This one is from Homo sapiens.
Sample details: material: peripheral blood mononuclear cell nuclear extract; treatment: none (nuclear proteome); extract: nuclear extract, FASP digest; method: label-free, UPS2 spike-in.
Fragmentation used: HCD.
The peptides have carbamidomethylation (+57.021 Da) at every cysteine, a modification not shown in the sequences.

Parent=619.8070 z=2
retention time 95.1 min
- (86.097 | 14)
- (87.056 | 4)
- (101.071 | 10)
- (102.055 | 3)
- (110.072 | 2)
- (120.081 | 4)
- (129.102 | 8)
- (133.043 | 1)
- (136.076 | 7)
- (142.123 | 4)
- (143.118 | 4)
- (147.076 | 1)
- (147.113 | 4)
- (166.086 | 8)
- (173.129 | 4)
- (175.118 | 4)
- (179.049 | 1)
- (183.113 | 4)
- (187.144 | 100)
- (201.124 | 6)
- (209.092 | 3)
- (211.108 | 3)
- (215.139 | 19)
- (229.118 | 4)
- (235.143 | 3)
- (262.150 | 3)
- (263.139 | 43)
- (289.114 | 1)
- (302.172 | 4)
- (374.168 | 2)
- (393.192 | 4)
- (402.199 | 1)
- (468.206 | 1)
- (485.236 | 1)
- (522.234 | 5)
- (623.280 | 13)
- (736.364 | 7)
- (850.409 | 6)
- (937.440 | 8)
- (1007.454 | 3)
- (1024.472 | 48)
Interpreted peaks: 175.12 is y(1), 262.15 is y(2), 393.19 is y(3), 522.23 is y(4), 623.28 is y(5), 736.36 is y(6), 850.41 is y(7), 937.44 is y(8), 1024.47 is y(9), 215.14 is b(2), 302.17 is b(3), 1007.45 is y(9)-NH3, 485.24 is b(5)-H2O, 187.14 is a(2), 173.13 is int(IS-CO), 183.11 is int(IS-H2O), 201.12 is int(IS), 289.11 is int(SSN), 402.20 is int(ISSN), 86.10 is immonium L/I, 87.06 is immonium N, 102.06 is immonium E
Best candidate: TISSNLTEMSR (confidence 0.99)
Modified residues: none
Theoretical neutral mass: 1237.5973 Da
Precursor mass error: +1.8 ppm
Intensity explained: 70%
Cleavages seen: 9 of 10
Protein match: Talin-1 (TLN1, Q9Y490)
Position in protein: 579-589
Organism: Homo sapiens
Residues the ladder does not order: T1-I2